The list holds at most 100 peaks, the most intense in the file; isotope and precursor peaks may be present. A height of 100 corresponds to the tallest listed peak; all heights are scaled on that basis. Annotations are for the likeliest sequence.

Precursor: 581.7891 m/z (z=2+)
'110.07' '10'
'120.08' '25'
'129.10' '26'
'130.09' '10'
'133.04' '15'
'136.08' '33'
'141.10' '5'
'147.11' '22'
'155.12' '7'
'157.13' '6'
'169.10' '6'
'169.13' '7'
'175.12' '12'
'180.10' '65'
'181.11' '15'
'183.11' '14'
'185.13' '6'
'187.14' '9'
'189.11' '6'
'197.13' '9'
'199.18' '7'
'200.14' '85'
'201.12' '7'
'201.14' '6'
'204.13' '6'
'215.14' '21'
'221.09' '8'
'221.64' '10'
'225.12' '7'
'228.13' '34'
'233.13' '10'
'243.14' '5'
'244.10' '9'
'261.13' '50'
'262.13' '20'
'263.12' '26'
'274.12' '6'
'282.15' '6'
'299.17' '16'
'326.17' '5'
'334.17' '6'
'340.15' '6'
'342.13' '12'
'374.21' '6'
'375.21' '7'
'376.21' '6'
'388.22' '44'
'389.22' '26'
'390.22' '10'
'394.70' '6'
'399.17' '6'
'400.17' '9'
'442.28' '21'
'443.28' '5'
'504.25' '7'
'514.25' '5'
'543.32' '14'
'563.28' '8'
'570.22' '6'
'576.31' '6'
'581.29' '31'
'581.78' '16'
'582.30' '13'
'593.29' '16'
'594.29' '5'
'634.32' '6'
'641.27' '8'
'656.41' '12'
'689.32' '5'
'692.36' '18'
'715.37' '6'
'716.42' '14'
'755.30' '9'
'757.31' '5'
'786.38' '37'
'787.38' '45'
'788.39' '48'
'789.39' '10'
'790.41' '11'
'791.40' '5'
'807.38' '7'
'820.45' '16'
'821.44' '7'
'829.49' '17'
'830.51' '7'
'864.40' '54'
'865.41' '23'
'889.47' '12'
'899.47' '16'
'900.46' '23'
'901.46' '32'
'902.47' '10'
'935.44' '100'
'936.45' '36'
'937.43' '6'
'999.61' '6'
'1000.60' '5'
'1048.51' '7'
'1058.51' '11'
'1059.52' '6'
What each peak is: y9 at 935.44 | a2 at 200.14 | y8 at 864.40 | y9 iso1 at 936.45 | b2 at 228.13 | y8 iso1 at 865.41 | y6 at 692.36 | b3 at 299.17 | y5 at 593.29 | y1 at 175.12 | y7 at 807.38 | y10 at 1048.51 | a2 iso1 at 201.14 | internal VCA at 274.12 | b3-NH3 at 282.15 | y5 iso1 at 594.29
Possible identities: {"NLAGDVCAIMR": "very strong, 99%"}
Modifications: none
Mass error: +0.2 ppm
Backbone bonds with an ion: 7 of 10
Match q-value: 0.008
From protein: SWI/SNF complex subunit SMARCC2 (Smarcc2, Q6PDG5)
Residues: 489-499

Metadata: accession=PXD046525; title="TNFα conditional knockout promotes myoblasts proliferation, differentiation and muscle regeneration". This one is from Mus musculus. Sample conditions: material: primary myoblasts; genotype: floxed control (Tnf flox); time: 2 days differentiation; extract: nuclear protein fraction. The peptides come from proteins digested with trypsin. How were the spectra acquired? On Orbitrap Exploris 480, using HCD.